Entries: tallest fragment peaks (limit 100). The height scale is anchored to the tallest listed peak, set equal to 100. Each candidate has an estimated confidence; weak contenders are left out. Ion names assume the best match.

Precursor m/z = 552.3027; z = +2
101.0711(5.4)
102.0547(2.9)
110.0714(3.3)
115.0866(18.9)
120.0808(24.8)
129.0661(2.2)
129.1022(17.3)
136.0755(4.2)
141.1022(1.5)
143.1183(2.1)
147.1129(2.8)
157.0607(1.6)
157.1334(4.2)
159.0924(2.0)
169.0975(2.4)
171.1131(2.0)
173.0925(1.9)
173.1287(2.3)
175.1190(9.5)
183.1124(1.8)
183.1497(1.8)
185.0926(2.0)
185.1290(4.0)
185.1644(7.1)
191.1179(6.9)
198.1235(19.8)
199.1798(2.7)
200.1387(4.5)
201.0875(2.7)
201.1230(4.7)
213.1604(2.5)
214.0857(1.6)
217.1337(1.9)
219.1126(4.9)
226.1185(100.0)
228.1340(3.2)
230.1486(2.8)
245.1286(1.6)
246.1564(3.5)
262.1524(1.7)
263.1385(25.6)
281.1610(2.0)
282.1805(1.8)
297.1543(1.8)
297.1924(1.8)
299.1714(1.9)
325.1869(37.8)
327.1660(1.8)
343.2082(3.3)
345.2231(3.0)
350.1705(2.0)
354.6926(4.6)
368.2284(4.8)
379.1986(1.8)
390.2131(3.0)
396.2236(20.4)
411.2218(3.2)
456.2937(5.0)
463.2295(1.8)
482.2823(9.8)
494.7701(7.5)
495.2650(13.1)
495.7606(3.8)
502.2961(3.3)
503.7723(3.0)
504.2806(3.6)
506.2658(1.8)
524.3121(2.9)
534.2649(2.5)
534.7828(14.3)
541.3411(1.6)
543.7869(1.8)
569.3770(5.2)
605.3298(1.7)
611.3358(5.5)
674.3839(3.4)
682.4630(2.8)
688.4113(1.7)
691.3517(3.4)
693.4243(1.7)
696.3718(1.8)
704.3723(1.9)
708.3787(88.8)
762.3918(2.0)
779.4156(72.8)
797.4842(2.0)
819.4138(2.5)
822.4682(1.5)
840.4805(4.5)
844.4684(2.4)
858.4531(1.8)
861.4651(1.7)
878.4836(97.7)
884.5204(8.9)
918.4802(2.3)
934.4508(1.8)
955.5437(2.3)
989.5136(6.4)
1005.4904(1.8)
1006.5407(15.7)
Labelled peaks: {"immonium Q": 101.0711, "immonium E": 102.0547, "immonium H": 110.0714, "int(AP-28)": 141.1022, "int(VA-28)": 143.1183, "int(AP)": 169.0975, "int(VA)": 171.1131, "y1": 175.1190, "a2": 198.1235, "int(QV-28)": 200.1387, "b2": 226.1185, "int(QV)": 228.1340, "y2": 246.1564, "a3": 297.1924, "int(QVA)": 299.1714, "b3": 325.1869, "y3": 345.2231, "y6^2": 354.6926, "a4": 368.2284, "b4-17": 379.1986, "y7^2": 390.2131, "b4": 396.2236, "int(PEHV)": 463.2295, "y4": 482.2823, "y9-18^2": 494.7701, "y9-17^2": 495.2650, "y9^2": 503.7723, "int(PEHVA)": 534.2649, "precursor-17^2": 543.7869, "y6-17": 691.3517, "y6": 708.3787, "y7-17": 762.3918, "y7": 779.4156, "b8": 858.4531, "y8-17": 861.4651, "y8": 878.4836, "y9-17": 989.5136, "y9": 1006.5407}
Top hit: PQVAPEHVAR
Match probability: 99%
Molecular formula: C48H78N16O14
Calculated monoisotopic mass: 1102.5883 Da
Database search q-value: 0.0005
Precursor neutral mass: 1102.591 Da
Order not shown by the fragments: P5-E6

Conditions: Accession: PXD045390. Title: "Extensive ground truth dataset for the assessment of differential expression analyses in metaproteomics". Proteolysis was carried out with trypsin. Acquisition: HCD on Orbitrap Exploris 480.